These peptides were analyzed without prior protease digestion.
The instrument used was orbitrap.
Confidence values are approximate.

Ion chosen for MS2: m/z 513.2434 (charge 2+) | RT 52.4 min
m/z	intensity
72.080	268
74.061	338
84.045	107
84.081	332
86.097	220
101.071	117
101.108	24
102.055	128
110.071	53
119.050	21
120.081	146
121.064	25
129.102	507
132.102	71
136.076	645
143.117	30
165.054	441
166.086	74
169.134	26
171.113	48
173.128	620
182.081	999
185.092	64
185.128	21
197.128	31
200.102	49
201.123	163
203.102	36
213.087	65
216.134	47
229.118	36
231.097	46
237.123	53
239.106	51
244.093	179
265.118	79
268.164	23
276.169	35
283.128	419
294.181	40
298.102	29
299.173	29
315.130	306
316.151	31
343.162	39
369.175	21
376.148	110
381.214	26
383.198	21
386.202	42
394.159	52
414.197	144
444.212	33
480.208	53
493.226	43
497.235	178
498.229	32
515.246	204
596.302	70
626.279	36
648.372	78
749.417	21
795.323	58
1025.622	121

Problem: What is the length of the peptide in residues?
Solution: A total of 9 residues.

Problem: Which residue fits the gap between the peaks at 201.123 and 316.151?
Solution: Gap 115.028: aspartate (D), residue mass 115.027.

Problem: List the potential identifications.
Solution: TVDQAVETY (secure)

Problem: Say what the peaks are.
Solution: imm V = 72.080, a1 = 74.061, imm E-H2O = 84.045, imm Q = 101.071, imm E = 102.055, imm Y = 136.076, internal AV-CO = 143.117, internal AV = 171.113, a2 = 173.128, y1 = 182.081, internal QA = 200.102, b2 = 201.123, internal ET-CO = 203.102, internal ET-H2O = 213.087, internal VE = 229.118, internal ET = 231.097, internal DQ = 244.093, y2-H2O = 265.118, y2 = 283.128, internal QAV = 299.173, internal DQA = 315.130, b3 = 316.151, internal VDQ = 343.162, y3-H2O = 394.159, internal VDQA = 414.197, b4 = 444.212, y4-H2O = 493.226, b5-H2O = 497.235, b5 = 515.246, b6-H2O = 596.302